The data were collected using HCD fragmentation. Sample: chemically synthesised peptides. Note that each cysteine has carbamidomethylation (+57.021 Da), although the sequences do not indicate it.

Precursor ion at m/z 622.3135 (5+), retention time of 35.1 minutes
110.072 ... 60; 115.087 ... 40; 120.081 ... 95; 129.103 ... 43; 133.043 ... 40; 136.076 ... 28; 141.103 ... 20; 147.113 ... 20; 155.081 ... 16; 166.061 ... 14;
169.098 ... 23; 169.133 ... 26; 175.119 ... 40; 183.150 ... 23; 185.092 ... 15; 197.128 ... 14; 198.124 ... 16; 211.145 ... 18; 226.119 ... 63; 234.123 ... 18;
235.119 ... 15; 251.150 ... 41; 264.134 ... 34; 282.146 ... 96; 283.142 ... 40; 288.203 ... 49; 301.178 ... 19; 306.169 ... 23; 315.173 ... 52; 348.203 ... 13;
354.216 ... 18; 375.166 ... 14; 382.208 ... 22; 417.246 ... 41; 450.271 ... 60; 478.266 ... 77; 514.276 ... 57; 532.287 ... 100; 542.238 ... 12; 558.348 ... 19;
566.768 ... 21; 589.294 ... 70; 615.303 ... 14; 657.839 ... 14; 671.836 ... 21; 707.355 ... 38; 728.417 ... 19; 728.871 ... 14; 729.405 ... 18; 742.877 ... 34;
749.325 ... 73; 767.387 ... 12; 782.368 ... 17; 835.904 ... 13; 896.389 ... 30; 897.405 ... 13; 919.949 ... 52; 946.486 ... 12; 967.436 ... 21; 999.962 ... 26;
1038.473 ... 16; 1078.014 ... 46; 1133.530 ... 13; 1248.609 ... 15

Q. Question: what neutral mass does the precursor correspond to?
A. 3106.531 Da [(m/z − 1.00728) × 5].

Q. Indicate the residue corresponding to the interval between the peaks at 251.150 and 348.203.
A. The interval measures 97.053 and matches proline (P), residue mass 97.053.

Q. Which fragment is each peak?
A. y1+ +R at 175.119, y2+ +L at 288.203, y3+ +E at 417.246, y5+ +GD at 589.294, y6+ +C at 749.325, y6++ at 375.166, y7+ +F at 896.389, y8+ +A at 967.436, y9+ +A at 1038.473, y11+ +PL at 1248.609, y13++ +RE at 767.387, y14++ +H at 835.904, y16++ +PA at 919.949, y17++ +C at 999.962, y19++ +GV at 1078.014, b2+ +LH at 251.150, b3+ +P at 348.203, b5+ +PS at 532.287, b6++ +P at 315.173, b7+ +V at 728.417, y10-H2O+ at 1133.530, b5-H2O+ at 514.276, b6-H2O++ at 306.169, internal PA-CO at 141.103, internal PA at 169.098, internal PV-CO at 169.133, internal PL-CO at 183.150, internal PS at 185.092, internal PV at 197.128, internal PQ-CO at 198.124, internal PL at 211.145, internal PQ at 226.119, internal HP at 235.119, internal PPS-H2O at 264.134, internal PPS at 282.146, internal PQG at 283.142, internal VPQG at 382.208, internal PPSPV at 478.266, internal PQGVC at 542.238, Imm-H at 110.072, Imm-F at 120.081, Imm-C(cam) at 133.043

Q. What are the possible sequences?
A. LHPPSPVPQGVCPAHREPLAAFCGDELR
Probability correct: 0.99

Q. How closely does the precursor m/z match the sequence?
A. Since the calculated m/z is 622.3119, the error works out to +2.6 ppm.

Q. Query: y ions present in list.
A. y1, y2, y3, y5, y6, y7, y8, y9, y11, y13, y14, y16, y17 and y19.

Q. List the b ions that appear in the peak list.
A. b2, b3, b5, b6 and b7.